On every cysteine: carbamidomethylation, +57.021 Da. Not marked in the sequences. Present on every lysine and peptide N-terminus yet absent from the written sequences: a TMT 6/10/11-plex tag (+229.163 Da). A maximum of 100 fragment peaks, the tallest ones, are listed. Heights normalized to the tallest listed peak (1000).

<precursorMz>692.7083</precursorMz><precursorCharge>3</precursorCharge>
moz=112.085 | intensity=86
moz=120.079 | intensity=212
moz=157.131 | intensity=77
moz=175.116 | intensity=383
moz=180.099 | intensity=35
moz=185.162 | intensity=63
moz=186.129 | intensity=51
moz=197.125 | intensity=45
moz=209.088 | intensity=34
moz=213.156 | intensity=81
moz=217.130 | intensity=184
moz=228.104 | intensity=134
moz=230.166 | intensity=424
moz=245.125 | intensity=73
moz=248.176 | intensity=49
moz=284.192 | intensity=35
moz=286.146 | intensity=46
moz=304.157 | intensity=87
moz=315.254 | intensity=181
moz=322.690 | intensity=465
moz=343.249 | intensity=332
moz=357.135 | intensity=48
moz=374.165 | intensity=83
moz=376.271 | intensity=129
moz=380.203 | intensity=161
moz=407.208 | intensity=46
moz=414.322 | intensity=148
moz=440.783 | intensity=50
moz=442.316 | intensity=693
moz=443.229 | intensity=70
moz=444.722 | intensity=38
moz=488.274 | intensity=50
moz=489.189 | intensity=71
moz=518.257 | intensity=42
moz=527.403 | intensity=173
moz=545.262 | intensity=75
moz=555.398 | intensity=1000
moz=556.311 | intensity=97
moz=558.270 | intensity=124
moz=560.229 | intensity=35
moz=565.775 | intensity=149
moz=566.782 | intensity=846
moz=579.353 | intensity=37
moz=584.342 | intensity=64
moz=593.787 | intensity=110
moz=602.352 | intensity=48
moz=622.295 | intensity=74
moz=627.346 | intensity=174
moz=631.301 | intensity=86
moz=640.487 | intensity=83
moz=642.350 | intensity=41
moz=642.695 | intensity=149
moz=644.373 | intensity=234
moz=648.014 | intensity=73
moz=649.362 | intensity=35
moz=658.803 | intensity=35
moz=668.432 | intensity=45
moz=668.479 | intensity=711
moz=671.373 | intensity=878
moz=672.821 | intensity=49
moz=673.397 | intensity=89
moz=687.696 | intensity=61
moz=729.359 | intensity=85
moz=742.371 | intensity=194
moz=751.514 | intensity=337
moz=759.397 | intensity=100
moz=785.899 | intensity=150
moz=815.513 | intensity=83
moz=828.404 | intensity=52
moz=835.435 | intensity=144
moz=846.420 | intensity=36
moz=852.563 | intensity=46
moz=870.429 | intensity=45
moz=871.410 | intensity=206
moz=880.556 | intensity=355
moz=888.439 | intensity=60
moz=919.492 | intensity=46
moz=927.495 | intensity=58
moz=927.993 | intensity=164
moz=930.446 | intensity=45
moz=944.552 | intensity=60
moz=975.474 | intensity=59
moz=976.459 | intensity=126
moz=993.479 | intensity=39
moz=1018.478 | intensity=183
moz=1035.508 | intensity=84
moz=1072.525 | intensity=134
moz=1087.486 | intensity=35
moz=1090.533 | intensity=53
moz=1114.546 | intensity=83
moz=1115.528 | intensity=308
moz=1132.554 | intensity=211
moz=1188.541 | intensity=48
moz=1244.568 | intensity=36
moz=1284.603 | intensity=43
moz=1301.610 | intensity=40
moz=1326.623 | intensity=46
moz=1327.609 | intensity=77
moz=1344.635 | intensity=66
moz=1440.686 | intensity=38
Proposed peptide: LVILM[Oxidation]EPFEDALRER (0.99)
Mods: oxidation on M5
Molecular formula: C90[13C]4H155N22[15N]O27S
Theoretical neutral mass: 2075.1288 Da
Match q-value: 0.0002
Source protein: Long-chain-fatty-acid--CoA ligase 6 (Acsl6, Q91WC3)
Species: Mus musculus
Neutral mass: 2075.103 Da
Residues the ladder does not order: A11-R13
What each peak is:
imm(R-NH3)	112.085
imm(F)	120.079
y1	175.116
int. VI-CO	185.162
int. VI	213.156
int. PF-CO	217.130
intact tag	230.166
int. PF	245.125
y2-H2O	286.146
y2	304.157
a1	315.254
y5^2	322.690
b1	343.249
int. EPF	374.165
y6^2	380.203
a2	414.322
b2	442.316
y3-NH3	443.229
y7^2	444.722
int. PFED	489.189
y8^2	518.257
a3	527.403
b3	555.398
y4-NH3	556.311
y9-NH3^2	558.270
int. PFEDA	560.229
y9^2	566.782
y10-H2O^2	622.295
y5-NH3	627.346
y10^2	631.301
a4	640.487
y5	644.373
b4	668.479
parent-CH4SO^3	671.373
y6-NH3	742.371
b5-CH4SO	751.514
y6	759.397
b5	815.513
y7-H2O	870.429
y7-NH3	871.410
b6-CH4SO	880.556
y7	888.439
b6	944.552
y8-NH3	1018.478
y8	1035.508
y9-H2O	1114.546
y9-NH3	1115.528
y9	1132.554
y10-NH3	1244.568
y11-CH4SO	1344.635

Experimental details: The analysed material came from Mus musculus. The sample: run type: fraction series; material: striatum; mixed conditions: vehicle + L-dopa and sitagliptin + L-dopa; fraction: fraction 05. Peptides were generated by digestion with trypsin. The instrument was Orbitrap Exploris 240, and the fragmentation method was HCD.